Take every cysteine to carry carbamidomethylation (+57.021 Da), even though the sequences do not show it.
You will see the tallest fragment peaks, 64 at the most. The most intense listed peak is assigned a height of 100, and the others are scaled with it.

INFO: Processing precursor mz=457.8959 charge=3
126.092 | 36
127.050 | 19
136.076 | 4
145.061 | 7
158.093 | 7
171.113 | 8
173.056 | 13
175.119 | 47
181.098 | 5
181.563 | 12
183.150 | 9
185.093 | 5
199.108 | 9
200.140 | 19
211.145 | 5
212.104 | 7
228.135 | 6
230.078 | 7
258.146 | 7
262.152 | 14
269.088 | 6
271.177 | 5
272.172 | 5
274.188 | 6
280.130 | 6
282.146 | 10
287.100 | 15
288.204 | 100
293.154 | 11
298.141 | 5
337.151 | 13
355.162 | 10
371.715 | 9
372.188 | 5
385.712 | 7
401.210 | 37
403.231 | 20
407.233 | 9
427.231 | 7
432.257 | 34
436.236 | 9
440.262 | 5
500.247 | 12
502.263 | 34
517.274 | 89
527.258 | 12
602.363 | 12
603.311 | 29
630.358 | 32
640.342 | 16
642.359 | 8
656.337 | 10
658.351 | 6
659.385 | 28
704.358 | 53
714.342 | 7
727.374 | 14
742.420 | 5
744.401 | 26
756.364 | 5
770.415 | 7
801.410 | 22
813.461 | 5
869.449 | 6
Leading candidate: TTYHLLHESDR (90%)
Calculated mass: 1370.6579 Da; Intensity explained: 7%; Backbone bonds with an ion: 3 of 10; Order taken from the database: T1-H4, L6-D10
Interpreted peaks:
126.092 | 36 "?"
127.050 | 19 "?"
136.076 | 4 "imm. Y"
145.061 | 7 "?"
158.093 | 7 "y1-NH3"
171.113 | 8 "?"
173.056 | 13 "?"
175.119 | 47 "y1"
181.098 | 5 "?"
181.563 | 12 "?"
183.150 | 9 "?"
185.093 | 5 "b2-H2O"
199.108 | 9 "?"
200.140 | 19 "?"
211.145 | 5 "?"
212.104 | 7 "?"
228.135 | 6 "?"
230.078 | 7 "?"
258.146 | 7 "?"
262.152 | 14 "?"
269.088 | 6 "?"
271.177 | 5 "?"
272.172 | 5 "?"
274.188 | 6 "?"
280.130 | 6 "?"
282.146 | 10 "?"
287.100 | 15 "?"
288.204 | 100 "?"
293.154 | 11 "?"
298.141 | 5 "?"
337.151 | 13 "?"
355.162 | 10 "?"
371.715 | 9 "?"
372.188 | 5 "?"
385.712 | 7 "?"
401.210 | 37 "?"
403.231 | 20 "?"
407.233 | 9 "?"
427.231 | 7 "?"
432.257 | 34 "?"
436.236 | 9 "?"
440.262 | 5 "?"
500.247 | 12 "?"
502.263 | 34 "?"
517.274 | 89 "?"
527.258 | 12 "?"
602.363 | 12 "?"
603.311 | 29 "?"
630.358 | 32 "?"
640.342 | 16 "?"
642.359 | 8 "?"
656.337 | 10 "?"
658.351 | 6 "?"
659.385 | 28 "?"
704.358 | 53 "?"
714.342 | 7 "?"
727.374 | 14 "?"
742.420 | 5 "?"
744.401 | 26 "?"
756.364 | 5 "y6"
770.415 | 7 "?"
801.410 | 22 "?"
813.461 | 5 "?"
869.449 | 6 "y7"
Probably co-isolated: LPTTPTER/2 at m/z 457.75, with 211.145 -> b2, 502.263 -> y4, 603.311 -> y5, 704.358 -> y6, 801.410 -> y7

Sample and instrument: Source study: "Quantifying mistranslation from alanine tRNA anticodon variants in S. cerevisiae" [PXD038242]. Material from Saccharomyces cerevisiae was analysed. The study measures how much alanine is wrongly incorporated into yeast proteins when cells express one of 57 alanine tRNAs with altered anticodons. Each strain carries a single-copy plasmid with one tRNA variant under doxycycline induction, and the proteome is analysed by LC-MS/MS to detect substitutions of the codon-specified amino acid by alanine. The sample: material: cells; medium: medium lacking leucine and uracil. Proteins were proteolysed with trypsin. Data were collected with HCD fragmentation on Orbitrap Eclipse.